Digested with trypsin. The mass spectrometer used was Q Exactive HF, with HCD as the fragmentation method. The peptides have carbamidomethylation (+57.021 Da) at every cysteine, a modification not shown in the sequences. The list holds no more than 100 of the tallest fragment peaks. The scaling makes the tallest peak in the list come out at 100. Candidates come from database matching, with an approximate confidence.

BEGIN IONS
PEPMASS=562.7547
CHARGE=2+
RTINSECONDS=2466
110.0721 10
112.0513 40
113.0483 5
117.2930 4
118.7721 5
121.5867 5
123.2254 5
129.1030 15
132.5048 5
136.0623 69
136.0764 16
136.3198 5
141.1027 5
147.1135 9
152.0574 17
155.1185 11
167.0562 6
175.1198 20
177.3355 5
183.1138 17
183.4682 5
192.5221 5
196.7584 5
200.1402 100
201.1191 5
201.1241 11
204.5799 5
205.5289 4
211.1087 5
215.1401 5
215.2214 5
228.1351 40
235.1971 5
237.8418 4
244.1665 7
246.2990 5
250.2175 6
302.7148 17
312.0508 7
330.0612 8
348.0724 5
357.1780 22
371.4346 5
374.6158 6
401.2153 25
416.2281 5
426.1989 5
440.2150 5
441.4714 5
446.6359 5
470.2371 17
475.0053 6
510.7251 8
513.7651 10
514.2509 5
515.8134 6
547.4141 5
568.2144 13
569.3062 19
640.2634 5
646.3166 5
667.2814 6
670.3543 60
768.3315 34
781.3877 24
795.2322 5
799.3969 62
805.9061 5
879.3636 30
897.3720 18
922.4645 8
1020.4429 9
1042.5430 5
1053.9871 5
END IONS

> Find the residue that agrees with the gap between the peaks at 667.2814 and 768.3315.
The step is 101.0501; threonine (T) has residue mass 101.0477 and matches it.

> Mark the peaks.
{"y1 +R": 175.12, "y3 +PE": 401.22, "y4 +S[Phospho]": 568.21, "y5 +V": 667.28, "y6 +T": 768.33, "y7 +E": 897.37, "b2 +NL": 228.14, "b3 +E": 357.18, "y4-H3PO4": 470.24, "y5-H3PO4": 569.31, "y6-H3PO4": 670.35, "y7-H3PO4": 799.40, "y7-H2O": 879.36, "b2-NH3": 211.11, "b4-H2O": 440.22, "a2": 200.14, "parent-H3PO4 2+": 513.77, "internal TV-H2O": 183.11, "internal TV": 201.12}

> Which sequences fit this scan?
NLETVS[Phospho]PER
Match probability: 0.99

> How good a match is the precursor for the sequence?
The error is +3.4 ppm relative to the theoretical m/z of 562.7528.

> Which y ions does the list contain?
y1, y3, y4, y5, y6 and y7.